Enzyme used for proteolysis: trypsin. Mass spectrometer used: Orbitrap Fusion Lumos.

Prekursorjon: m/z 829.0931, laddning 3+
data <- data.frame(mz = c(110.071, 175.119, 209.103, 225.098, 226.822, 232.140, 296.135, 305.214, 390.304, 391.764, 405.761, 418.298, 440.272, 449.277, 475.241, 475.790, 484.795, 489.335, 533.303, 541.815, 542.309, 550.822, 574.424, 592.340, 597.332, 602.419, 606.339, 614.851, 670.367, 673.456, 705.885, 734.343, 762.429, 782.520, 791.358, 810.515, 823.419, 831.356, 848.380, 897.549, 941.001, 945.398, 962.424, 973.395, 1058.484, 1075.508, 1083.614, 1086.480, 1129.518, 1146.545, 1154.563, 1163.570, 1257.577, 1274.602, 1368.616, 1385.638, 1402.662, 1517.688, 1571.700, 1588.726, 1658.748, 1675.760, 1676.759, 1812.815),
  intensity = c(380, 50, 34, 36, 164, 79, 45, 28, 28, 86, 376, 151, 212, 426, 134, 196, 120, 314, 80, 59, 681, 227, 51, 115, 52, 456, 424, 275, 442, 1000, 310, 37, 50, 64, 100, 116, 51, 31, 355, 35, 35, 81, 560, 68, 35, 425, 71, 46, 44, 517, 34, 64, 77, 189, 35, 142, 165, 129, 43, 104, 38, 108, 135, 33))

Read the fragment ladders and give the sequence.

The precursor sits at m/z 829.0931 with charge 3+, so the neutral mass is 2484.257 Da.

y ions: C-terminus first, starting mass water plus a proton (19.018):
y1 175.119: +156.101 = R
y2 232.140: +57.021 = G
y4 475.241: +243.101 = tentatively D + Q, or E + N, or G + W, order unknown
y6 734.343: +259.102 = tentatively C(+57.02) + V, or M + Q, order unknown
y7 791.358: +57.015 = G
y8 848.380: +57.022 = G
y9 962.424: +114.044 = N
y10 1075.508: +113.084 = L/I
y11 1146.545: +71.037 = A
y12 1274.602: +128.057 = Q
y13 1402.662: +128.060 = Q
y14 1517.688: +115.026 = D
y15 1588.726: +71.038 = A
y16 1675.760: +87.034 = S
y17 1812.815: +137.055 = H
Whole peptide (MH+) minus the last y ion: 672.45 = a gap (residues unknown)

b series, N-terminal residue first, counted from a proton (1.007):
b1 418.298: +417.291 = L/I with the terminal +304.21
b2 489.335: +71.037 = A
b3 602.419: +113.084 = L/I
b4 673.456: +71.037 = A
b5 810.515: +137.059 = H
b6 897.549: +87.034 = S
b(n) 1083.614: +186.065 = tentatively W, or A + D, or E + G, order unknown

These singly charged ions give only part of the sequence: [+304.2071]-LALAHSADQQALNGG<259.102><243.101>GR. I and L are not distinguished.

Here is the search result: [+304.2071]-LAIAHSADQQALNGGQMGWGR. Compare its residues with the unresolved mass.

The gap of 259.102 is QM, calculated 259.099.
The gap of 243.101 is GW, calculated 243.101.
Peptide mass: 2484.262 Da (calculated).

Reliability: confident
Ion assignments: {"110.071": "Imm-H", "175.119": "y1", "209.103": "AH internal", "225.098": "HS internal", "232.140": "y2", "296.135": "AHS internal", "305.214": "intact tag", "390.304": "a1", "405.761": "b5++", "418.298": "b1", "440.272": "b6-H2O++", "449.277": "b6++", "475.241": "y4", "475.790": "b7-H2O++", "484.795": "b7++", "489.335": "b2", "533.303": "b8-H2O++", "542.309": "b8++", "574.424": "a3", "597.332": "b9-H2O++", "602.419": "b3", "606.339": "b9++", "670.367": "b10++", "673.456": "b4", "705.885": "b11++", "734.343": "y6", "762.429": "b12++", "782.520": "a5", "791.358": "y7", "810.515": "b5", "823.419": "precursor-NH3+++", "831.356": "y8-NH3", "848.380": "y8", "897.549": "b6", "945.398": "y9-NH3", "962.424": "y9", "1058.484": "y10-NH3", "1075.508": "y10", "1083.614": "b8", "1129.518": "y11-NH3", "1146.545": "y11", "1257.577": "y12-NH3", "1274.602": "y12", "1385.638": "y13-NH3", "1402.662": "y13", "1517.688": "y14", "1571.700": "y15-NH3", "1588.726": "y15", "1675.760": "y16", "1676.759": "y16 isotope", "1812.815": "y17"}